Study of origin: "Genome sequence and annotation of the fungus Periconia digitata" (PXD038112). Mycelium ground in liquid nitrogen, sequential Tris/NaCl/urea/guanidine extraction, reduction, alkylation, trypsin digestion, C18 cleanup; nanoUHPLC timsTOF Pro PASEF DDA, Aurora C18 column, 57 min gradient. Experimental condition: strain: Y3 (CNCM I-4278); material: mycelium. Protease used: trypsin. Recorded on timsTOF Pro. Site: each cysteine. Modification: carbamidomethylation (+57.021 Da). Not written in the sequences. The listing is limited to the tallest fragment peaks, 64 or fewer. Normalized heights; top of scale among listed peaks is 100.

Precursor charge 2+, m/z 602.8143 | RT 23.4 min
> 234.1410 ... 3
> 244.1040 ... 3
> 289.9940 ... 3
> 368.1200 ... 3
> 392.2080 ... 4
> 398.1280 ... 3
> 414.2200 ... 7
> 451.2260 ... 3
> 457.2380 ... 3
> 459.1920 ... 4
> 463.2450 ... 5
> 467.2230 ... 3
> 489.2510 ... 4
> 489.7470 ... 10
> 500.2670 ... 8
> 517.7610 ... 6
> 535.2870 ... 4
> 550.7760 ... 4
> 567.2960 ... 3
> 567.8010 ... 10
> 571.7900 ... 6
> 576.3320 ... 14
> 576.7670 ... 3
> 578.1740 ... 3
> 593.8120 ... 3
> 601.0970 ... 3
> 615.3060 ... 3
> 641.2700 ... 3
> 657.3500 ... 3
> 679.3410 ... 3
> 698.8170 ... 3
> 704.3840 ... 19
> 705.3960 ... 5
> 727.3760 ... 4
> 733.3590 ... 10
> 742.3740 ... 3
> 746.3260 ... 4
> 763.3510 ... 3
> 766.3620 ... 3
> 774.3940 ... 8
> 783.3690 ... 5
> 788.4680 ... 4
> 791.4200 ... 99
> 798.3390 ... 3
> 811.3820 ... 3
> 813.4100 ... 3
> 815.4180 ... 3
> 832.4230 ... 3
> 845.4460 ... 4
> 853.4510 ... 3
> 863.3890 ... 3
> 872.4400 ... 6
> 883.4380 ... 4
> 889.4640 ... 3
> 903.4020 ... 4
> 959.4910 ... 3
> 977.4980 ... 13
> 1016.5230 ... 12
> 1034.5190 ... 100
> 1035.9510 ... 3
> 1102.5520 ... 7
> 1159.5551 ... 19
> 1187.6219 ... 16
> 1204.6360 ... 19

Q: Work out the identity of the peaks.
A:
- 234.1410: y2
- 392.2080: y4
- 463.2450: y5
- 576.3320: y6
- 704.3840: y7
- 791.4200: y8
- 977.4980: y9
- 489.2510: y9^2
- 1034.5190: y10
- 517.7610: y10^2
- 567.2960: y11^2
- 742.3740: b7
- 813.4100: b8
- 774.3940: y8-17
- 959.4910: y9-18
- 1016.5230: y10-18
- 883.4380: b9-17
- 593.8120: precursor-18^2
- 244.1040: int. GW
- 459.1920: int. GWSQ

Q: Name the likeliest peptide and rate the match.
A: AVGWSQLASASK
How sure: firm, 99%

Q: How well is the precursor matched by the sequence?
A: The calculated m/z equals 602.8197; accordingly, the error equals -8.9 ppm.

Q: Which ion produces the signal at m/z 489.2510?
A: The peak at m/z 489.2510 is the ion y9^2, which here means the last 9 residues (WSQLASASK), charge 2+.

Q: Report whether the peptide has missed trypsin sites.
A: There are none.